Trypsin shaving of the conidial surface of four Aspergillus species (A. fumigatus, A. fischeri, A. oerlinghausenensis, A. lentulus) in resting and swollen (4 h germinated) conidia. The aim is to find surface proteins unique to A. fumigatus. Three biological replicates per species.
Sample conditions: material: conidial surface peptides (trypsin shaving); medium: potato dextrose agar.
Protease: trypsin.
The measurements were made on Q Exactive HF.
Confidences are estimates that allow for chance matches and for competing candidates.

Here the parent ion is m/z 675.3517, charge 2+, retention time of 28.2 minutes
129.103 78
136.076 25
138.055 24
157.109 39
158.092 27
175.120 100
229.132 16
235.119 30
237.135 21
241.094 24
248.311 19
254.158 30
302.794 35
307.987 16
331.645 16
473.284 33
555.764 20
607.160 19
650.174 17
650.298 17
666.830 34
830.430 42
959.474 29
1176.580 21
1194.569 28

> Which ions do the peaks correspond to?
157.109 is y1-18; 158.092 is y1-17; 175.120 is y1; 229.132 is y2-17; 235.119 is internal-PH; 237.135 is b2-17; 254.158 is b2; 473.284 is y4; 666.830 is parent-17^2; 830.430 is y7; 959.474 is y8; 1176.580 is y10-17

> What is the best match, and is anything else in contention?
1) RPHEEVENIAR: 0.99

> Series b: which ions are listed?
b2.